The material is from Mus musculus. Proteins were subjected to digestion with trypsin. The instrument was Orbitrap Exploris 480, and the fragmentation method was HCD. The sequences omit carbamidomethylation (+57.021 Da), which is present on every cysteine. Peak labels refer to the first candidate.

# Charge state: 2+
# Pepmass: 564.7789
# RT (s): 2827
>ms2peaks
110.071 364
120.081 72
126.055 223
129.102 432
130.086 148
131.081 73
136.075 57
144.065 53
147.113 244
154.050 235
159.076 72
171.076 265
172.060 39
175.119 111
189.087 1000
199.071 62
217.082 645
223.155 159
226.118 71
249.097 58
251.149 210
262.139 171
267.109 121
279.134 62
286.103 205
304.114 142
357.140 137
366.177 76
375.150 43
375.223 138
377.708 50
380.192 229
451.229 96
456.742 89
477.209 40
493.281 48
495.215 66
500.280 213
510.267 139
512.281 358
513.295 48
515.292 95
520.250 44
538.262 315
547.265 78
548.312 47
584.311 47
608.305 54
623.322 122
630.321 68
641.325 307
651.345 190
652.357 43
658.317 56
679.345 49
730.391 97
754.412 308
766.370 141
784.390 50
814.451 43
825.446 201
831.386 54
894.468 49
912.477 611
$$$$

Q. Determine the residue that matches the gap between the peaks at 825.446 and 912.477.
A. For a gap of 87.031, the match is serine (S), with residue mass 87.032.

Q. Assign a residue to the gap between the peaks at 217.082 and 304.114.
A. Subtraction gives 87.032, which matches the residue mass of serine (S) (87.032).

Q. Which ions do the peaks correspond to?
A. y1 = 147.113, y2 = 262.139, y3 = 375.223, y4 = 512.281, y5 = 641.325, y6 = 754.412, y6^2+ = 377.708, y7 = 825.446, y8 = 912.477, y8^2+ = 456.742, b2 = 217.082, b3 = 304.114, b4 = 375.150, y1-H2O = 129.102, y1-NH3 = 130.086, y8-H2O = 894.468, b2-H2O = 199.071, b3-H2O = 286.103, b4-H2O = 357.140, a2 = 189.087, int. SA-CO = 131.081, int. SA = 159.076, int. HI-CO = 223.155, int. EH-H2O = 249.097, int. HI = 251.149, int. EH = 267.109, int. HID = 366.177, int. IEH = 380.192, int. AIEH = 451.229, int. EHID = 495.215, immonium H = 110.071

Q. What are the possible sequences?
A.
- SESAIEHIDK, firm

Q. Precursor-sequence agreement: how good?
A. That is an error of -2.3 ppm, since the calculated m/z is 564.7802.